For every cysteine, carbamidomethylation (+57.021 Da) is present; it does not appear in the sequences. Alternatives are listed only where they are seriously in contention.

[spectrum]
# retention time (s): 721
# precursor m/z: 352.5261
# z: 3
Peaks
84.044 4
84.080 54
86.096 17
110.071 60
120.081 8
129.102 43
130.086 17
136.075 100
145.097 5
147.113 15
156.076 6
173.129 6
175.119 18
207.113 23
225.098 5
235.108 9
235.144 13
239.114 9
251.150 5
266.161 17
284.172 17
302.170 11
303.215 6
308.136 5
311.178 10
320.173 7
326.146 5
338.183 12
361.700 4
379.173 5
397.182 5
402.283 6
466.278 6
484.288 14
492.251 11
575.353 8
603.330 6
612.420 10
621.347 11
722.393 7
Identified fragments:
* 136.075 = immonium Y
* 110.071 = immonium H
* 84.080 = immonium K-NH3
* 129.102 = y1-H2O
* 207.113 = YA-CO internal
* 130.086 = y1-NH3
* 266.161 = y2-H2O
* 284.172 = y2
* 86.096 = immonium L/I
* 147.113 = y1
* 484.288 = y4
* 235.144 = a2
* 338.183 = HSI internal
* 621.347 = y5
* 302.170 = y5-H2O²⁺
* 311.178 = y5²⁺
* 239.114 = TH internal
* 235.108 = YA internal
* 722.393 = y6
* 320.173 = HSI-H2O internal
* 466.278 = y4-H2O
* 225.098 = HS internal
* 308.136 = THS-H2O internal
* 326.146 = THS internal
* 251.150 = IH internal
* 397.182 = ATHS internal
* 361.700 = y6²⁺
Suggested sequence: VYATHSIHK
Certainty: 0.99
Also possible: nothing close
Mods: none
Calculated mass: 1054.5560 Da
Error: +0.5 ppm
Organism: Toxoplasma gondii
Observed mass: 1054.556 Da

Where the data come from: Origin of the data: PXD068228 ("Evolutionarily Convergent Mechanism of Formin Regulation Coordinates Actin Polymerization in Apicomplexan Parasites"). The sample originates from Toxoplasma gondii ME49. The sample: strain: ME49; extract: in-gel tryptic digest. For digestion, trypsin was used. Acquired on Orbitrap Eclipse.